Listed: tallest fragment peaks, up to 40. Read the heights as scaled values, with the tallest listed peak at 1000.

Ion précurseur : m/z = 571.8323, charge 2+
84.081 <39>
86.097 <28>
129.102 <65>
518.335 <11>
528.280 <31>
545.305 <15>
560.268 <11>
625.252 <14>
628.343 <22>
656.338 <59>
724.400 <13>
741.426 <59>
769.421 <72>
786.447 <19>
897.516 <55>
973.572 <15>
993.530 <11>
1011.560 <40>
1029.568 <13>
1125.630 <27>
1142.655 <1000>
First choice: RLEEQIKNL (almost certain, 99%)
Molecular formula: C49H87N15O16; Backbone bonds with an ion: 5 of 8; Measured neutral mass: 1141.650 Da; Stretches of unproven order: R1-E4
Assigned peaks:
84.081 <39> [K-NH3 immonium]
86.097 <28> [L/I immonium]
129.102 <65> [none]
518.335 <11> [none]
528.280 <31> [b4+]
545.305 <15> [none]
560.268 <11> [none]
625.252 <14> [none]
628.343 <22> [a5+]
656.338 <59> [b5+]
724.400 <13> [none]
741.426 <59> [a6+]
769.421 <72> [b6+]
786.447 <19> [none]
897.516 <55> [b7+]
973.572 <15> [none]
993.530 <11> [none]
1011.560 <40> [b8+]
1029.568 <13> [none]
1125.630 <27> [none]
1142.655 <1000> [p+]

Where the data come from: The sample originates from Homo sapiens. Digestion protocol: none (no protease). What were the spectra measured on? Orbitrap Fusion.